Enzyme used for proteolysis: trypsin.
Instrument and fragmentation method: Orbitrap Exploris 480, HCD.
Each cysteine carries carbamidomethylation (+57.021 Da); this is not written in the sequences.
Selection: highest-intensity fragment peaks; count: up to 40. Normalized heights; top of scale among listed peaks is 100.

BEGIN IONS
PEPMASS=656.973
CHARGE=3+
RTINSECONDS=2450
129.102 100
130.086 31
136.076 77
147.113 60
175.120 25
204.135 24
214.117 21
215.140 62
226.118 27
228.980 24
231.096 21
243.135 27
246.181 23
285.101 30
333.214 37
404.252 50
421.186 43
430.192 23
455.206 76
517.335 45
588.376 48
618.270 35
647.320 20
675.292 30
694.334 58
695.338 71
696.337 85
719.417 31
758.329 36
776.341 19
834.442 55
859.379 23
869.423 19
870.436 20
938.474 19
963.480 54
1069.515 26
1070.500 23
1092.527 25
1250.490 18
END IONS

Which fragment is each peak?
y1+ +K at 147.113, y2+ +V at 246.181, y3+ +S at 333.214, y4+ +A at 404.252, y5+ +L at 517.335, y6+ +A at 588.376, y7+ +M at 719.417, y8+ +D at 834.442, y9+ +E at 963.480, y10+ +E at 1092.527, b2+ +HM(ox) at 285.101, b4+ +AV at 455.206, b5+ +Y at 618.270, b6+ +G at 675.292, b7+ +T at 776.341, b11+ at 1250.490, y1-H2O+ at 129.102, y1-NH3+ at 130.086, b7-H2O+ at 758.329, b8-H2O+ at 859.379, b8-H2O++ at 430.192, int TE at 231.096, immonium Y at 136.076

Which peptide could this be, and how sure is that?
HM(ox)AVYGTTEEDMALASVK (high)

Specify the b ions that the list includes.
b2, b4, b5, b6, b7 and b11.